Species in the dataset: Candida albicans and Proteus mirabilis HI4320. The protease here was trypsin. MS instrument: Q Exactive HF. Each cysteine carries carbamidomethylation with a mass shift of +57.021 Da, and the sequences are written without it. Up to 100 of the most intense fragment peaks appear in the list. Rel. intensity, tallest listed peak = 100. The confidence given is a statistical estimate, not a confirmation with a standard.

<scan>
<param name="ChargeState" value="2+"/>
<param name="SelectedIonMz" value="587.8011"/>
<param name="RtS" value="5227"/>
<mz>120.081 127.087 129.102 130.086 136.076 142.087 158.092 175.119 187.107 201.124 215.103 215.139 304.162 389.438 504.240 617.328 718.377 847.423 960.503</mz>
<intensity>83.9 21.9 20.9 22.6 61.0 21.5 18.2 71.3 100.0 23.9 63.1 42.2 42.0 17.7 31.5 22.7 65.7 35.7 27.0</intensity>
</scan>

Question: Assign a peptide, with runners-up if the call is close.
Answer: DVLETLAEER
Estimated probability: 99%

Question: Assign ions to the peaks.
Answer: y1-NH3 158.09, y1 175.12, a2 187.11, b2 215.10, int. TL 215.14, y2 304.16, y4 504.24, y5 617.33, y6 718.38, y7 847.42, y8 960.50

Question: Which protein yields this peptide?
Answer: Shikimate kinase 1 (aroK, B4F0B0, Proteus mirabilis), residues 131 to 140.

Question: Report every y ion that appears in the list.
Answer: y1, y2, y4, y5, y6, y7 and y8.

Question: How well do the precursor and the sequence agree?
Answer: The deviation from the calculated m/z of 587.8011 is -0.1 ppm.